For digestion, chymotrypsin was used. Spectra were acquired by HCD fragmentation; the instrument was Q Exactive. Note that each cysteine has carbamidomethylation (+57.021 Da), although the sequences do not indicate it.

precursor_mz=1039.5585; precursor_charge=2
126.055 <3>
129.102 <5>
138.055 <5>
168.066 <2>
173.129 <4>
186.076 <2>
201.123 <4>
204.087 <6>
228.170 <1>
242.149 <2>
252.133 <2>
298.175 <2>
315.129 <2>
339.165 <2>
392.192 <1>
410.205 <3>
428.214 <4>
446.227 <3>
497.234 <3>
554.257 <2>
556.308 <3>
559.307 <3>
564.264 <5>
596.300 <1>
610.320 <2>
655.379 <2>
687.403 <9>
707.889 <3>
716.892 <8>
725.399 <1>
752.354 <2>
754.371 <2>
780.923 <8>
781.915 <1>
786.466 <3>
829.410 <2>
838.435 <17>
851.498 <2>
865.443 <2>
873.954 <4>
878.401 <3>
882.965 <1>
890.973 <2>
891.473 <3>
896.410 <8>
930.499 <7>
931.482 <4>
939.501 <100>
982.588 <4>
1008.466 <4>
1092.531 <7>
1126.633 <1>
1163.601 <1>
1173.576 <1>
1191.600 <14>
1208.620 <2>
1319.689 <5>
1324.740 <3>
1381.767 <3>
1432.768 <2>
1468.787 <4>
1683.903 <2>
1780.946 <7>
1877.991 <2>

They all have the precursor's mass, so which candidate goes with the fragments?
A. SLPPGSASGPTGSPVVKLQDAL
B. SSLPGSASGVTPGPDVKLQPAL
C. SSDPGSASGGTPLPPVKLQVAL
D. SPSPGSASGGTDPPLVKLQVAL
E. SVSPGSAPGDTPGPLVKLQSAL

A, peptide SLPPGSASGPTGSPVVKLQDAL. Matched b and y ion counts: 18 for A, 0 for B, 0 for C, 0 for D and 1 for E.

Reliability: firm, 99%
Fragment annotation:
446.227,y4
559.307,y5
687.403,y6
786.466,y7
982.588,y9
1126.633,y11
1324.740,y13
1381.767,y14
1468.787,y15
1683.903,y18
1780.946,y19
890.973,y19²⁺
1877.991,y20
939.501,y20²⁺
201.123,b2
298.175,b3
610.320,b7
754.371,b9
428.214,y4-H2O
930.499,y20-H2O²⁺
173.129,a2
228.170,internal VK
242.149,internal LQ
252.133,internal PPG
315.129,internal QDA
339.165,internal PPGS
410.205,internal PPGSA
497.234,internal PPGSAS
891.473,y19²⁺ 13C